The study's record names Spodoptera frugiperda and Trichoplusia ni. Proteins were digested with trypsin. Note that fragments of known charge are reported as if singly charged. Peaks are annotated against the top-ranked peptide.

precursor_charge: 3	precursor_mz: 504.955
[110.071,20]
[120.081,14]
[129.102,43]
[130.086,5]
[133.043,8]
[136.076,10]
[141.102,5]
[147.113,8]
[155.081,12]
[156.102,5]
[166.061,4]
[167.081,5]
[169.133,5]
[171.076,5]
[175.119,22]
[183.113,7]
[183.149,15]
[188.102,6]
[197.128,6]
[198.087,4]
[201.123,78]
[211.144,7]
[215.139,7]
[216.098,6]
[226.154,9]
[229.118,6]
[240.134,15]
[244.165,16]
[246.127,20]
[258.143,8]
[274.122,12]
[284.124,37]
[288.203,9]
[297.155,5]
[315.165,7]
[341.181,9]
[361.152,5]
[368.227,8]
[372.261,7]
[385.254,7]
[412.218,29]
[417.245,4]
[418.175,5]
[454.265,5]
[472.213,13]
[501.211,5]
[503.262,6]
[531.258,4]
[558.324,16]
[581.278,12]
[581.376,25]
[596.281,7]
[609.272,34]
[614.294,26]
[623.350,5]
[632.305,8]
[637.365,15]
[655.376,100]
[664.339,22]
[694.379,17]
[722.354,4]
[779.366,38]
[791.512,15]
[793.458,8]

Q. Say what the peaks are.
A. {"147.11": "y1", "244.17": "y2", "372.26": "y3", "558.32": "y5", "655.38": "y6", "274.12": "b2", "361.15": "b3", "418.18": "b4", "531.26": "b5", "632.31": "b6", "129.10": "y1-H2O", "130.09": "y1-NH3", "226.15": "y2-H2O", "637.37": "y6-H2O", "614.29": "b6-H2O", "133.04": "a1", "246.13": "a2", "503.26": "a5", "240.13": "LSG-H2O internal", "258.14": "LSG internal", "284.12": "PGE internal", "297.16": "GEK-H2O internal", "315.17": "GEK internal", "412.22": "PGEK internal"}

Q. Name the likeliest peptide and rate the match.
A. C[Carbamidomethyl]LSGITLLPGEKPK [near certain, 99%]

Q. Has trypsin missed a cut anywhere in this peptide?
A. Count: 0.

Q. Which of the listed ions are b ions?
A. b2, b3, b4, b5 and b6.

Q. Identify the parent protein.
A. Nucleolar protein 9 (LOC118277547, A0A9R0ERY4, Spodoptera frugiperda), residues 225 to 238 (not unique: other genes encoding it, 2).

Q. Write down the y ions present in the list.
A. y1, y2, y3, y5 and y6.